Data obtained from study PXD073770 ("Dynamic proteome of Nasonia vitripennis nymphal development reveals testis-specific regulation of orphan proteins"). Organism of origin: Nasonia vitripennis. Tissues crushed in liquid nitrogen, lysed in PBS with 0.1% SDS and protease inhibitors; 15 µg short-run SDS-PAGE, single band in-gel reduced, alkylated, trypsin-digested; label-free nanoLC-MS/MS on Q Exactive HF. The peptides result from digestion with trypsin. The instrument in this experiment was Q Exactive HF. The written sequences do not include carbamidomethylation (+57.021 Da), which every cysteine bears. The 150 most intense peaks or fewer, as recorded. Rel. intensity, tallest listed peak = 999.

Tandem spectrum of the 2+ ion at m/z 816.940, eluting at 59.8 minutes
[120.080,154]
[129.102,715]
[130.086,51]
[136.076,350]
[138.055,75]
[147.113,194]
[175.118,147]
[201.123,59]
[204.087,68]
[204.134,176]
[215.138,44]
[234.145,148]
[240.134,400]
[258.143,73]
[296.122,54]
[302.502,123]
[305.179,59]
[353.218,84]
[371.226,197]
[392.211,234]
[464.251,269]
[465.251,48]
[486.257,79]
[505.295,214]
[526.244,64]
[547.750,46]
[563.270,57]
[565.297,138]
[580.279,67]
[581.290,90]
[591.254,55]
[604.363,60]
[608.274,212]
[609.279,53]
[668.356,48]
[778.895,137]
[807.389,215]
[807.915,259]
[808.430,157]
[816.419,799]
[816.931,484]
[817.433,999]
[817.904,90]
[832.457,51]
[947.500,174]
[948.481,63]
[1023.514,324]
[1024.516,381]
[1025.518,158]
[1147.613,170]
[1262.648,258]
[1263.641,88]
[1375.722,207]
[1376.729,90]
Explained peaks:
ion	m/z
y(1) +K	147.113
y(2) +S	234.145
y(3) +A	305.179
y(4) +S	392.211
y(5) +I	505.295
y(6) +V	604.363
y(9) +DEV	947.500
y(11) +SL	1147.613
y(12) +D	1262.648
y(13) +L	1375.722
b(2) +EK	258.143
b(3) +L	371.226
b(4) +D	486.257
y(1)-H2O	129.102
y(1)-NH3	130.086
b(2)-H2O	240.134
b(3)-H2O	353.218
b(6)-H2O	668.356
p++	816.931
y(12) M+1	1263.641
y(13) M+1	1376.729
Candidate: EKLDSLDEVVISASK (confident, 99%)
Molecular formula: C70H121N17O27; Monoisotopic mass: 1631.8618 Da; Cleavages seen: 10 of 14; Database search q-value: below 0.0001; Precursor neutral mass: 1631.865 Da